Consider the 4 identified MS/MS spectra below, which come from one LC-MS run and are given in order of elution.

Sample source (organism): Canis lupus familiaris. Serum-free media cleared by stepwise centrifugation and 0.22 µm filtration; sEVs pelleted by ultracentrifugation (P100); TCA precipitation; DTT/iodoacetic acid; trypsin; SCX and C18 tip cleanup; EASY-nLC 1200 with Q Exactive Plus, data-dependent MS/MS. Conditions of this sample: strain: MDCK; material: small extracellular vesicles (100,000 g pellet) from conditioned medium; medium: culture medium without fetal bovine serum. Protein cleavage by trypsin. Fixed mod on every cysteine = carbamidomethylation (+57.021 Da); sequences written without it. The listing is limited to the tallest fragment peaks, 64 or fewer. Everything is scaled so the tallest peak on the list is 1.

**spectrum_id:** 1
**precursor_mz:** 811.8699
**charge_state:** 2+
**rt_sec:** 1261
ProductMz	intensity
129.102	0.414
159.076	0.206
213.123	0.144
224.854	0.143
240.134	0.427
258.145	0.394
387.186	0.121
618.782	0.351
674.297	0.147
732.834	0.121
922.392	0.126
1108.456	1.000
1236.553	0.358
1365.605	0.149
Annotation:
922.392 → y7
1108.456 → y9
1236.553 → y10
618.782 → y10++
1365.605 → y11
732.834 → y12++
159.076 → b2
258.145 → b3
387.186 → b4
674.297 → y11-H2O++
240.134 → b3-H2O
Interpretation: SAVEKGEELSCEER
Chance of being right: 90%

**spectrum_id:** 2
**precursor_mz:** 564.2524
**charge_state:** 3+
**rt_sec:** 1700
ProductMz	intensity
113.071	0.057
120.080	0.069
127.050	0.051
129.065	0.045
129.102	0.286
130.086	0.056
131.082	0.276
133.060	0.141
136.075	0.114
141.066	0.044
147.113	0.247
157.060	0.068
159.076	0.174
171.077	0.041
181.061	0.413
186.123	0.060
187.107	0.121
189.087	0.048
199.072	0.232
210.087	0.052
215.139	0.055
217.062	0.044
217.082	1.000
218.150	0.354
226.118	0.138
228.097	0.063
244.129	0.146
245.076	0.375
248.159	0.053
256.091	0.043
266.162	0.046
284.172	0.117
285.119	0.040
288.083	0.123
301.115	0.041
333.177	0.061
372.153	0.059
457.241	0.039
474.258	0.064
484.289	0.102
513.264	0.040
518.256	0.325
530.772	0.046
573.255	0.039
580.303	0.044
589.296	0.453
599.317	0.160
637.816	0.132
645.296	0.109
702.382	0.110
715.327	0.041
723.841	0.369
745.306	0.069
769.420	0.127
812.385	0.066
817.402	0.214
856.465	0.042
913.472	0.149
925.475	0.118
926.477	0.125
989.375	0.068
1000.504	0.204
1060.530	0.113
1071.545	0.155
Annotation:
147.113 → y1
218.150 → y2
333.177 → y3
518.256 → y5
589.296 → y6
702.382 → y7
817.402 → y8
1060.530 → y10
530.772 → y10++
580.303 → y11++
637.816 → y12++
723.841 → y14++
245.076 → b2
989.375 → b9
129.102 → y1-H2O
130.086 → y1-NH3
715.327 → y14-NH3++
217.082 → a2
129.065 → int(AG)
244.129 → int(DK)
288.083 → int(GDD)
301.115 → int(GQD)
372.153 → int(AGQD)
Interpretation: DEGDDVDKDLAGQDAK
Chance of being right: 99%

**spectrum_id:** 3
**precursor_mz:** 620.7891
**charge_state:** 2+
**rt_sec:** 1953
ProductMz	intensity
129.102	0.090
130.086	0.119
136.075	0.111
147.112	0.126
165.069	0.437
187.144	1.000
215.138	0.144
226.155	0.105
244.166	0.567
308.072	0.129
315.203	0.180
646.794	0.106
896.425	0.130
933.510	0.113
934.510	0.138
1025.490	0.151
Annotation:
147.112 → y1
244.166 → y2
315.203 → y3
933.510 → y9
308.072 → b2
129.102 → y1-H2O
130.086 → y1-NH3
226.155 → y2-H2O
Interpretation: M(+15.99)CGETAFIAPK
Chance of being right: 90%

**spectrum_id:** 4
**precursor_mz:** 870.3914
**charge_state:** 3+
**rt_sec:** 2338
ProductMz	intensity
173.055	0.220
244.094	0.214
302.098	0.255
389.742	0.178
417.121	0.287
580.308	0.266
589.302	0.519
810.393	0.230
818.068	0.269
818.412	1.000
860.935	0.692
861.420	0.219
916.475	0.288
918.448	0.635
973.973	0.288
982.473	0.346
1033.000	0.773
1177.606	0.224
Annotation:
580.308 → y5
1177.606 → y11
589.302 → y11++
810.393 → y15++
860.935 → y16++
918.448 → y17++
982.473 → y18++
1033.000 → y19++
173.055 → b2
302.098 → b3
417.121 → b4
973.973 → y18-NH3++
244.094 → int(DQ)
Interpretation: DGEDQTQDTEVVDTRPAGDGTFQK
Chance of being right: 90%